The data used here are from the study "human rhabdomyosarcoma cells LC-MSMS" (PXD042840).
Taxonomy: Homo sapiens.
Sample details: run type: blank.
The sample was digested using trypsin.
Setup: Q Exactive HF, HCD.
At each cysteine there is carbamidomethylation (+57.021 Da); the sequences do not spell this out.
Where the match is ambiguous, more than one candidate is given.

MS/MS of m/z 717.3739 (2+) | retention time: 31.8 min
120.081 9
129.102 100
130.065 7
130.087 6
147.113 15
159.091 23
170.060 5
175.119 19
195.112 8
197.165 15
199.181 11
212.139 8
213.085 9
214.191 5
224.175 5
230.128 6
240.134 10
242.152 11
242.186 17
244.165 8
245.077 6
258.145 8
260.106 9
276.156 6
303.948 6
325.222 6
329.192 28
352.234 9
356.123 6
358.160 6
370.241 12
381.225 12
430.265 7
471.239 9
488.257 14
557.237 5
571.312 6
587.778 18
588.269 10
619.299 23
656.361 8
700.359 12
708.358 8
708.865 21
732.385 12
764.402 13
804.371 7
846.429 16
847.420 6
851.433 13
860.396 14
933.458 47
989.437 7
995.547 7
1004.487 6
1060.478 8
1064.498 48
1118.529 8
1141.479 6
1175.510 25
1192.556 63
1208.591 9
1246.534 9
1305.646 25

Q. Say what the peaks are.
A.
| m/z | ion |
|---|---|
| 175.119 | y1 |
| 488.257 | y4 |
| 619.299 | y5 |
| 732.385 | y6 |
| 846.429 | y7 |
| 933.458 | y8 |
| 1064.498 | y9 |
| 1192.556 | y10 |
| 1305.646 | y11 |
| 242.186 | b2 |
| 370.241 | b3 |
| 587.778 | y10-H2O++ |
| 588.269 | y10-NH3++ |
| 224.175 | b2-H2O |
| 352.234 | b3-H2O |
| 214.191 | a2 |
| 708.358 | prec-H2O++ |
| 708.865 | prec-NH3++ |
| 242.152 | internal IQ |
| 260.106 | internal QM |

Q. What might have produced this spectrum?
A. KIQMSNLMNQAR
Conf.: 99%
Probable co-eluting peptide: WADAECEEIPGR (2+), giving y3 329.192, y6 700.359, y7 860.396, y8 989.437, y9 1060.478, y11 1246.534